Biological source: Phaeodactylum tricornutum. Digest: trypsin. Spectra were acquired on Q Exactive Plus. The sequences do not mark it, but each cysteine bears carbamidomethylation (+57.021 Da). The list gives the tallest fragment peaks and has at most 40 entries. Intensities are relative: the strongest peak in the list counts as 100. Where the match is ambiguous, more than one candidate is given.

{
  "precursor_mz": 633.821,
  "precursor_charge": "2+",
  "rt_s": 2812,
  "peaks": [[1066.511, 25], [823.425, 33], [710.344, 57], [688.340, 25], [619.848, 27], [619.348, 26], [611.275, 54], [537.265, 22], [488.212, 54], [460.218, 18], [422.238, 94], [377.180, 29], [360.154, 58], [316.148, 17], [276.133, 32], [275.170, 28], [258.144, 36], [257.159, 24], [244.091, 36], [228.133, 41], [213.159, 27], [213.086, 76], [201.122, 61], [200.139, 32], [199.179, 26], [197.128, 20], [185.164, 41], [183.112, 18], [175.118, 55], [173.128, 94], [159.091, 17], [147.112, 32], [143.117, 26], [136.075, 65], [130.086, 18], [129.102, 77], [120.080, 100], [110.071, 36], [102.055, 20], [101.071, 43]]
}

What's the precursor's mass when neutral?
With 1.00728 as the proton mass, (m/z − 1.00728) × 2 = 1265.627 Da.

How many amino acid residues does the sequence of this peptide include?
Peptide length = 11 residues.

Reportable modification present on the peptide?
No, there is none to report.

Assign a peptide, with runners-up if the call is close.
SLDQLVSYGER
Assignment confidence: secure

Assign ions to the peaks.
175.118 (y1), 611.275 (y5), 710.344 (y6), 823.425 (y7), 1066.511 (y9), 201.122 (b2), 316.148 (b3), 183.112 (b2-H2O), 173.128 (a2), 101.071 (imm(Q)), 102.055 (imm(E)), 136.075 (imm(Y))

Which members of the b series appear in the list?
b2 and b3.

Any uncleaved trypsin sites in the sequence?
Missed sites: 0.

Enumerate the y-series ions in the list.
y1, y5, y6, y7 and y9.

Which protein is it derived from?
Aspartokinase (PHATRDRAFT_47956, B7G5H9), residues 185 to 195.